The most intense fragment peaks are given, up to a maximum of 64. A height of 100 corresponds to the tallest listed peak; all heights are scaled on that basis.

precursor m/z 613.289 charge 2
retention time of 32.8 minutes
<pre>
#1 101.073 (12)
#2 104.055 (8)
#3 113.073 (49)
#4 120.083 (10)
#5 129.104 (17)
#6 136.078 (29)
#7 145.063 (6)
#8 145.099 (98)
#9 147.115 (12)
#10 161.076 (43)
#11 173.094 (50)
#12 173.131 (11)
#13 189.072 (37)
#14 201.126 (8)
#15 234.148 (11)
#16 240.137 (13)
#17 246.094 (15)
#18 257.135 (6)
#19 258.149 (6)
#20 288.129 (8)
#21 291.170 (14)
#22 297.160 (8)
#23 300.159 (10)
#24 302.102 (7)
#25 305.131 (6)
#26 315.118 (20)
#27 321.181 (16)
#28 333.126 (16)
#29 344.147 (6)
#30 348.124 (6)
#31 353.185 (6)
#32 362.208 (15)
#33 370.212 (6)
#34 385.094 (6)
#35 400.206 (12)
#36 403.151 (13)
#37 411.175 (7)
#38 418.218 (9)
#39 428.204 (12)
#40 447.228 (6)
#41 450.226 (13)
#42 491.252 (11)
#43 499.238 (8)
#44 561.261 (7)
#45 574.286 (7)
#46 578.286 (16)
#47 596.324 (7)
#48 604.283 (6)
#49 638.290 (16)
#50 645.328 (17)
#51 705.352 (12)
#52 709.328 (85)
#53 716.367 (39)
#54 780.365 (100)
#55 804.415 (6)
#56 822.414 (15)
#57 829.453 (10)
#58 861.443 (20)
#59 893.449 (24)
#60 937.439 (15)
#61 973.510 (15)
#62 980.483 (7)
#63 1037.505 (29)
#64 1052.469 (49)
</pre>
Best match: GMGSIAAM[Oxidation]EAGSK
Confidence: 0.99
Chemical formula: C48H84N14O19S2
Theoretical neutral mass: 1224.5479 Da
Bond coverage: 11 of 12
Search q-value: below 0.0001
Fragment ions:
147.115: y1
234.148: y2
291.170: y3
362.208: y4
491.252: y5
638.290: y6
709.328: y7
780.365: y8
893.449: y9
447.228: y9^2
980.483: y10
1037.505: y11
189.072: b2
246.094: b3
333.126: b4
129.104: y1-H2O
574.286: y6-CH4SO
645.328: y7-CH4SO
716.367: y8-CH4SO
829.453: y9-CH4SO
973.510: y11-CH4SO
315.118: b4-H2O
428.204: b5-H2O
499.238: b6-H2O
161.076: a2
305.131: a4
604.283: precursor-H2O^2
145.063: internal GS
173.131: internal SI-CO
201.126: internal SI
240.137: internal GSI-H2O
258.149: internal GSI
348.124: internal AM[Oxidation]E
104.055: imm(M)
Probably co-isolated: TADDLMQESSK (2+, m/z 612.78): b2 173.094, y3 321.181, b4 403.151, y4 450.226, y5 578.286, y7 822.414, y8 937.439, y9 1052.469

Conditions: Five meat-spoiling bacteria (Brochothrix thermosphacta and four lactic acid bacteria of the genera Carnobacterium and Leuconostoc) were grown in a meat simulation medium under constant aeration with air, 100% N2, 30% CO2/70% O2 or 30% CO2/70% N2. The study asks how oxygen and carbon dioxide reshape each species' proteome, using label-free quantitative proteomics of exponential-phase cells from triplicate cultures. Sample conditions: material: bacterial cells; medium: meat simulation medium; time: exponential growth phase. Peptides were generated by digestion with trypsin. Instrument and fragmentation method: Q Exactive HF-X, HCD.